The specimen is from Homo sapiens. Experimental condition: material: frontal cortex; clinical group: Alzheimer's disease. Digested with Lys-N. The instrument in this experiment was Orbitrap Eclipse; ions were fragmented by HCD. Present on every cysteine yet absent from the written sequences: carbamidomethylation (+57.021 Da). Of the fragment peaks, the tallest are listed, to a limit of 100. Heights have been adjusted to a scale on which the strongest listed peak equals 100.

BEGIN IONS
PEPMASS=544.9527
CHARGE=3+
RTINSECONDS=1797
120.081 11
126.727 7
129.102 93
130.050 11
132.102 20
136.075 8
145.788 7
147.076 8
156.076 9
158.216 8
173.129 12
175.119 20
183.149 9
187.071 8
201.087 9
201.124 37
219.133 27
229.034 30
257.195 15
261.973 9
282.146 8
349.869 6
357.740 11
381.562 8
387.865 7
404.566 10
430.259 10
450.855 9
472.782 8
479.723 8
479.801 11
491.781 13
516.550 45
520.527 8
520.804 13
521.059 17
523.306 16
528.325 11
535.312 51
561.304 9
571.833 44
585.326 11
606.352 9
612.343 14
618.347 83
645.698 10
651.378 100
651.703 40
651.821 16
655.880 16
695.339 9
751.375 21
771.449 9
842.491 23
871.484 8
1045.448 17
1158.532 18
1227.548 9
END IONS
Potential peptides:
  KKPSSEERETEISL (prob. 0.60)
  something else (prob. 0.40)
Matched peaks:
b2++	129.102
y1	132.102
y2-H2O	201.124
y2	219.133
b2	257.195
b13++	751.375